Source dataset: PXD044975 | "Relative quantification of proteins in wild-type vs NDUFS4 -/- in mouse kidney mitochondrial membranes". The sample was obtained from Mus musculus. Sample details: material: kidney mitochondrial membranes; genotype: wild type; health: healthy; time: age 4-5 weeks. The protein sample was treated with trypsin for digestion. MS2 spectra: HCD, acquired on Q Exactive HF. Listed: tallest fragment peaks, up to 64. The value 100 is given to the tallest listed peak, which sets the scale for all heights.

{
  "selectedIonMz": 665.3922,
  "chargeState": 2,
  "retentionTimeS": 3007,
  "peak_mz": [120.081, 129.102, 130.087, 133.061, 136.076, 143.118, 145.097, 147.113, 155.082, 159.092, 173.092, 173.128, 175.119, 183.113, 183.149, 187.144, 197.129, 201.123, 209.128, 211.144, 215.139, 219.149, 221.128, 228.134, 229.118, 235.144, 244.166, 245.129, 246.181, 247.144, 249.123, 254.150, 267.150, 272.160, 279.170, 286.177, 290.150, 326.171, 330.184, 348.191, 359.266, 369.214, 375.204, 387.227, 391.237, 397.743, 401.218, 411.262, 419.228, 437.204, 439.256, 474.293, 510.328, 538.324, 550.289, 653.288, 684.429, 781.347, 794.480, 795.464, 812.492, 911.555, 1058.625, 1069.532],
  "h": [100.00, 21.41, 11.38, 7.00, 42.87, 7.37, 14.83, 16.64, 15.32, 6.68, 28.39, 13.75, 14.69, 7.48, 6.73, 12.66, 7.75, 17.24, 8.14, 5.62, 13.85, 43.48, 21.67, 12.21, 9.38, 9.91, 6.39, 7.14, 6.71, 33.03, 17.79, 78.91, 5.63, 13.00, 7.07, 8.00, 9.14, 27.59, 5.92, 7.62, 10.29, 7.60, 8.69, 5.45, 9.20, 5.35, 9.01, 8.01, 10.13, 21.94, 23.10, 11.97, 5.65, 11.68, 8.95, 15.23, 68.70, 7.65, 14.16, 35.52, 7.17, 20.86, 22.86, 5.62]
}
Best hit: ATVFVQPLDLVK
Est. probability: 99%
PTMs: none
Formula: C63H104N14O17
Calculated monoisotopic mass: 1328.7704 Da
Organism: Mus musculus
Measured neutral mass: 1328.770 Da
Termini: one end was not made by the enzyme
Order not fixed by the main ion series: A1-T2, P7-L8
Identified fragments: 120.081 [immonium F] | 129.102 [y1-H2O] | 130.087 [y1-NH3] | 145.097 [a2] | 147.113 [y1] | 155.082 [b2-H2O] | 173.092 [b2] | 173.128 [internal TV-CO] | 183.113 [internal TV-H2O] | 183.149 [internal PL-CO] | 201.123 [internal TV] | 211.144 [internal PL] | 219.149 [internal VF-CO] | 228.134 [internal VQ] | 229.118 [internal LD] | 244.166 [a3] | 246.181 [y2] | 247.144 [internal VF] | 254.150 [b3-H2O] | 272.160 [b3] | 326.171 [internal PLD] | 330.184 [internal TVF-H2O] | 348.191 [internal TVF] | 359.266 [y3] | 375.204 [internal FVQ] | 391.237 [a4] | 397.743 [y7-H2O^2] | 401.218 [b4-H2O] | 419.228 [b4] | 439.256 [internal PLDL] | 474.293 [y4] | 538.324 [internal PLDLV] | 684.429 [y6] | 794.480 [y7-H2O] | 795.464 [y7-NH3] | 812.492 [y7] | 911.555 [y8] | 1058.625 [y9]